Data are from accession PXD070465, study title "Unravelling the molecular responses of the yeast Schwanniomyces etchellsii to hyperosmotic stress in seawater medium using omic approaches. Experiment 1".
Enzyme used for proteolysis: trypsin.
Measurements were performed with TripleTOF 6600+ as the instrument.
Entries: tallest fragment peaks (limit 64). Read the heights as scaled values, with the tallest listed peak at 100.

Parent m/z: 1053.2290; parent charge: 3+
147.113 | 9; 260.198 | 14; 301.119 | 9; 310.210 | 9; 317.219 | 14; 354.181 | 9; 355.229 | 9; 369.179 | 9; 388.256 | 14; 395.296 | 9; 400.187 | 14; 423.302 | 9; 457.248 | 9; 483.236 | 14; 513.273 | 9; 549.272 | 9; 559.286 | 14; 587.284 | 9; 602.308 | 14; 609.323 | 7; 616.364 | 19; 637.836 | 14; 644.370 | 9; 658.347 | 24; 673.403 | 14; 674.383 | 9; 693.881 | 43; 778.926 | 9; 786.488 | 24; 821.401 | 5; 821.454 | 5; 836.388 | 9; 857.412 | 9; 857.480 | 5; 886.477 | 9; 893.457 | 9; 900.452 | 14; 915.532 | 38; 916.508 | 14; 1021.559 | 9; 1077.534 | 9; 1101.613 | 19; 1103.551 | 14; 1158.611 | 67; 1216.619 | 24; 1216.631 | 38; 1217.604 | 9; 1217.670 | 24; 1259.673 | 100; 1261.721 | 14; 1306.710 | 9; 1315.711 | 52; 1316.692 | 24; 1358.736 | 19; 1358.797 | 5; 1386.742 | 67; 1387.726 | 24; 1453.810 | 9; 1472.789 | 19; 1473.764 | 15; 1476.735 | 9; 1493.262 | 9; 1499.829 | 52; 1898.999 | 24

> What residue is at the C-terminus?
Residue: lysine (K).

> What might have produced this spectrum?
LPLVGGHEGAGEVVAIGENVTGWELGDLAGIK
Assignment confidence: 90%

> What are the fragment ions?
147.11 [y1] | 260.20 [y2] | 317.22 [y3] | 388.26 [y4] | 400.19 [int GENV] | 423.30 [b4] | 457.25 [b10-H2O²⁺] | 559.29 [b12²⁺] | 616.36 [y6] | 658.35 [b14²⁺] | 693.88 [b15²⁺] | 778.93 [b17²⁺] | 821.40 [y16-NH3²⁺] | 886.48 [y17²⁺] | 900.45 [b19²⁺] | 915.53 [y9] | 1101.61 [y10] | 1158.61 [y11] | 1216.63 [b13] | 1259.67 [y12] | 1315.71 [b14] | 1358.74 [y13] | 1386.74 [b15] | 1472.79 [y14] | 1499.83 [b16] | 1899.00 [b20]

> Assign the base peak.
m/z: 1259.673 | Ion: y12 | Description: the last 12 residues (TGWELGDLAGIK), charge 1+

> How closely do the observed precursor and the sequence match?
theoretical_mz=1053.2225; error=+6.2 ppm.

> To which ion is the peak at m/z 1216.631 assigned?
m/z 1216.631 is b13: the first 13 residues (LPLVGGHEGAGEV), charge 1+.